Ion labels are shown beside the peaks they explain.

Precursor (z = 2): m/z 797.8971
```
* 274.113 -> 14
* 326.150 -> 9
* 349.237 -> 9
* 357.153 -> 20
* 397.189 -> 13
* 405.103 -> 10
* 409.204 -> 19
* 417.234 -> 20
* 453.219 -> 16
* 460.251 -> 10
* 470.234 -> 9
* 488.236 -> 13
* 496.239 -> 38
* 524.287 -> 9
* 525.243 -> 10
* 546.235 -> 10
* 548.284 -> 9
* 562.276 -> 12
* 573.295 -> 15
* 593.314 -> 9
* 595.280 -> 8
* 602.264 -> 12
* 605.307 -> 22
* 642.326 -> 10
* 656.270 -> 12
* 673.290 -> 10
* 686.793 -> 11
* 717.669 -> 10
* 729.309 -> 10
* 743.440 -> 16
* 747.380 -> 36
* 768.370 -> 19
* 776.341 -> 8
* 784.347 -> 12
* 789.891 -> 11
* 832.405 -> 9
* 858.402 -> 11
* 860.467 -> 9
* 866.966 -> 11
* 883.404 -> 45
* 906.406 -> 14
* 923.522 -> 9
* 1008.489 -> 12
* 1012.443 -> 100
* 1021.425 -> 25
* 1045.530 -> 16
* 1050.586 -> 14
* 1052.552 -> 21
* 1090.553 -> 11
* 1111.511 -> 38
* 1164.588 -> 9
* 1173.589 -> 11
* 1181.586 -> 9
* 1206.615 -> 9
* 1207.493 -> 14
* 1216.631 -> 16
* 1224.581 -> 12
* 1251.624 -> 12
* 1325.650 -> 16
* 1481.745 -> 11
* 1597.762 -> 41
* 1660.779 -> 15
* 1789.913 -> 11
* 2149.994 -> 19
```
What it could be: none found
Precursor neutral mass: 1593.780 Da

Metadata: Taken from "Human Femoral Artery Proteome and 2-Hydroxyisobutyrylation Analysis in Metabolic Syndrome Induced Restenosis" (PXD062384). The sample was sourced from Homo sapiens. Digest: trypsin. The spectra were recorded on timsTOF Pro. The peak lists were processed by MaxQuant, which moves fragments of known charge to their 1+ m/z.